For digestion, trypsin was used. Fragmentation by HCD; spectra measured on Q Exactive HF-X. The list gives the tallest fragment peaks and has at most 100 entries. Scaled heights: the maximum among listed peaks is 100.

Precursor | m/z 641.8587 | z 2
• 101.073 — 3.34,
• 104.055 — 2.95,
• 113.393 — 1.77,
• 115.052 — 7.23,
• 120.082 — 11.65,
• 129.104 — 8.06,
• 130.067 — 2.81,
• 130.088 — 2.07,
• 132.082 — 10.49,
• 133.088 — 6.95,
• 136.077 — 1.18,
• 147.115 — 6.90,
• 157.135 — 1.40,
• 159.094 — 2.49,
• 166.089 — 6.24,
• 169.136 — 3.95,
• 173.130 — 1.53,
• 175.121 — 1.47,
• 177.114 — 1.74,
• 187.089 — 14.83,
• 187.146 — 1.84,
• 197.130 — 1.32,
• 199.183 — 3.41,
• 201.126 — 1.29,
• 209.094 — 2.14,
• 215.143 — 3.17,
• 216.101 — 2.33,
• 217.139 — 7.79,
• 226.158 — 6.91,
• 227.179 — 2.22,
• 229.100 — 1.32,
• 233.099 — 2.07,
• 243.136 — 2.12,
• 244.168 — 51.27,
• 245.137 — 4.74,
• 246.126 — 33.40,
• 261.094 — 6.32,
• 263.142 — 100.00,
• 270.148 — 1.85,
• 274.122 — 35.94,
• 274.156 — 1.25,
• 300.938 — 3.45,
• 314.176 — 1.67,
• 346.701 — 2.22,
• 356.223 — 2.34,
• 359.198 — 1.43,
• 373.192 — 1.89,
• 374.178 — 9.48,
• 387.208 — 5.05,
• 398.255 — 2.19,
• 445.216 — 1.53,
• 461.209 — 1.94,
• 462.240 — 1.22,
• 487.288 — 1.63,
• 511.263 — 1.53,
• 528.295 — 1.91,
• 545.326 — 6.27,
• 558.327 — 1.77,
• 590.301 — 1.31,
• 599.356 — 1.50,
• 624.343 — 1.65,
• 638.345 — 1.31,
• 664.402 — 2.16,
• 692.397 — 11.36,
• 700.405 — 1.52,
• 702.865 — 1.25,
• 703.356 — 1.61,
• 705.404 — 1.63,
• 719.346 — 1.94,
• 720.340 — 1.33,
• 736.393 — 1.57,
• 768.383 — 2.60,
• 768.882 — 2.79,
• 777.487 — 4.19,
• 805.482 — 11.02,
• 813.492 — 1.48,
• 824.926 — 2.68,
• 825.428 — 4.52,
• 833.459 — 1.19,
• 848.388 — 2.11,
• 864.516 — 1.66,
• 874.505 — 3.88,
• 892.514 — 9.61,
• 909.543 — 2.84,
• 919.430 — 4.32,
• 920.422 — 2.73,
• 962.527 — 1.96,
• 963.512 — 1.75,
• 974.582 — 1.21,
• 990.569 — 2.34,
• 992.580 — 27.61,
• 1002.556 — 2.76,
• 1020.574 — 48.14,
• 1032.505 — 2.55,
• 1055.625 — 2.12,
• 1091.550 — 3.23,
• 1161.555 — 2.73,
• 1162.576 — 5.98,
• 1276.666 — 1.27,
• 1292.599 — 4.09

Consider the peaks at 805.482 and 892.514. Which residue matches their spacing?
It works out to 87.032, which fits serine (S) (residue mass 87.032).

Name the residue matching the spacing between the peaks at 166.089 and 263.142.
The gap amounts to 97.053; the matching residue is proline (P) at residue mass 97.053.

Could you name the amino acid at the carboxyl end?
Residue: phenylalanine (F).

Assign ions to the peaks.
166.089: y1 +F
263.142: y2 +P
398.255: b3 +RIQ
545.326: b4 +F
692.397: b5 +F
346.701: b5++
805.482: b6 +L
892.514: b7 +S
1020.574: b8 +Q
373.192: y3-H2O
374.178: y3-NH3
461.209: y4-NH3
528.295: b4-NH3
874.505: b7-H2O
1002.556: b8-H2O
664.402: a5
777.487: a6
864.516: a7
992.580: a8
101.073: immonium Q
120.082: immonium F

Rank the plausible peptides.
RIQFFLSQPF (almost certain, 99%)